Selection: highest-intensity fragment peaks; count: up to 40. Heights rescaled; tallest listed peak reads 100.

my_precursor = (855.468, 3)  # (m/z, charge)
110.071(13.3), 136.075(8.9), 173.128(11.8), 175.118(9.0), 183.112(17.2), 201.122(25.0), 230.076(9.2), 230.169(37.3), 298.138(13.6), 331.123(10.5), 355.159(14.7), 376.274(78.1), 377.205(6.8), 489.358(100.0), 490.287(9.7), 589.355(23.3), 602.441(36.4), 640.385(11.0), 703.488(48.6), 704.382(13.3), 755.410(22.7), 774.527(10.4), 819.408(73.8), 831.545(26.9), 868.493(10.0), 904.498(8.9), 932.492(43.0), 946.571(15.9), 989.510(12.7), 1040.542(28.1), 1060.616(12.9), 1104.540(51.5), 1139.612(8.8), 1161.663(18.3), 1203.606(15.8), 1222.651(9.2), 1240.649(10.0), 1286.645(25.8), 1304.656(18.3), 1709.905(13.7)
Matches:
#1 [TMT6plex]-QSFGQNGDIQVTNDGATILK[TMT6plex] (high)
Mods: a TMT 6/10/11-plex tag on the N-terminus and a TMT 6/10/11-plex tag on K20
Monoisotopic mass: 2563.3648 Da
Explained intensity: 49%
Bonds covered: 9 of 19
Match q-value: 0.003
Protein match: T-complex protein 1 subunit beta (NEMVEDRAFT_v1g124119, A7SMT4)
Taxon: Nematostella vectensis
Cleavage: one end was not made by the enzyme
Fragment matches:
  376.274 y1
  489.358 y2
  602.441 y3
  703.488 y4
  774.527 y5
  831.545 y6
  946.571 y7
  1060.616 y8
  1161.663 y9
  173.128 internal-VT-CO
  183.112 internal-VT-H2O
  201.122 internal-VT
  230.076 internal-ND
  331.123 internal-TND
  230.169 whole tag

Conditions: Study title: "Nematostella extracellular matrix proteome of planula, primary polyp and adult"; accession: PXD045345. Species of origin: Nematostella vectensis. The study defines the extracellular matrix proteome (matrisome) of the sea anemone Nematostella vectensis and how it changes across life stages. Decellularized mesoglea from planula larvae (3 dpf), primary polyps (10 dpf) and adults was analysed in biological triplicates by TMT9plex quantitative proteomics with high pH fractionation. Sample details: material: decellularized mesoglea (extracellular matrix). Proteins were digested with trypsin. These spectra were measured on Q Exactive.